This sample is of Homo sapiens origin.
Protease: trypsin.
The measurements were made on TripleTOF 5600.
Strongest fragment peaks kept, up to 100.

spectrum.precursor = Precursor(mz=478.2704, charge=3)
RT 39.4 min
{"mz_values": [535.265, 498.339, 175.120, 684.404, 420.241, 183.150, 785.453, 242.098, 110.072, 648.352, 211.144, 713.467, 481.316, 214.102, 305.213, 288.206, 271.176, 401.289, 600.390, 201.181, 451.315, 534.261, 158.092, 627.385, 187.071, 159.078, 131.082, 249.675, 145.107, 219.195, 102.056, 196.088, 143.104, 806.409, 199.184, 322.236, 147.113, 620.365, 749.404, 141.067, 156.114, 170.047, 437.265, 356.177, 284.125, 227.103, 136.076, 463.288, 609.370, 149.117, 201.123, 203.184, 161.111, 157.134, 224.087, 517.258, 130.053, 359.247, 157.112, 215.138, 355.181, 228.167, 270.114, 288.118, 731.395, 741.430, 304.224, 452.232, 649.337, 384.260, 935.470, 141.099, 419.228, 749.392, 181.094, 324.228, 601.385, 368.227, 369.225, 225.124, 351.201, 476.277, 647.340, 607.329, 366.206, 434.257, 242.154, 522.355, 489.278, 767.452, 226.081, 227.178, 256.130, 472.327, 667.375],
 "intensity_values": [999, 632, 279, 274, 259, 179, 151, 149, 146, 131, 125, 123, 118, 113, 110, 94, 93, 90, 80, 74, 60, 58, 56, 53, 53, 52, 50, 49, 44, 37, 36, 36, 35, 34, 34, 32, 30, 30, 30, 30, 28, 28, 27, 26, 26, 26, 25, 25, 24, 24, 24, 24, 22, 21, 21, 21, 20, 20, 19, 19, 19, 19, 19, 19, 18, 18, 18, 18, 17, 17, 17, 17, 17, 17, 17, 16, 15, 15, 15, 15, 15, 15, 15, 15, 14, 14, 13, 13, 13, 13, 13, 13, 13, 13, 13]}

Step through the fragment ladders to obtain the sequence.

The precursor at m/z 478.2704 with charge 3+ has a neutral mass of 1431.789 Da.

y series (read from the C-terminus; start 19.018, water plus a proton):
y1 175.120: +156.102 = R
y2 288.206: +113.086 = L/I
y3 401.289: +113.083 = L/I
y4 498.339: +97.050 = P
y5 627.385: +129.046 = E
y6 684.404: +57.019 = G
y7 785.453: +101.049 = T
Step from the last y ion to MH+: 647.34 = a gap of unknown composition

b series from the N-terminal end, starting value H+ (1.007):
b1 420.241: +419.234 = D with the terminal +304.21
b2 535.265: +115.024 = D
b3 648.352: +113.087 = L/I
b4 749.392: +101.040 = T
b5 806.409: +57.017 = G
b6 935.470: +129.061 = E

The peptide matched here is [iTRAQ8plex]-DDITGEPLIR; its mass is calculated as 1431.788 Da. These steps cannot tell L from I.

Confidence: confident, 99%
Fragment annotation: 175.120 = y1; 288.206 = y2; 401.289 = y3; 498.339 = y4; 249.675 = y4 2+; 627.385 = y5; 684.404 = y6; 785.453 = y7; 420.241 = b1; 535.265 = b2; 648.352 = b3; 749.392 = b4; 806.409 = b5; 935.470 = b6; 158.092 = y1-NH3; 271.176 = y2-NH3; 384.260 = y3-NH3; 481.316 = y4-NH3; 609.370 = y5-H2O; 667.375 = y6-NH3; 767.452 = y7-H2O; 517.258 = b2-H2O; 731.395 = b4-H2O; 620.365 = a3; 131.082 = internal TG-CO; 141.067 = internal TG-H2O; 159.078 = internal TG; 183.150 = internal PL-CO; 187.071 = internal GE; 211.144 = internal PL; 215.138 = internal IT; 227.103 = internal EP; 227.178 = internal LI; 284.125 = internal GEP; 288.118 = internal TGE; 324.228 = internal PLI; 102.056 = imm E; 305.213 = cleaved tag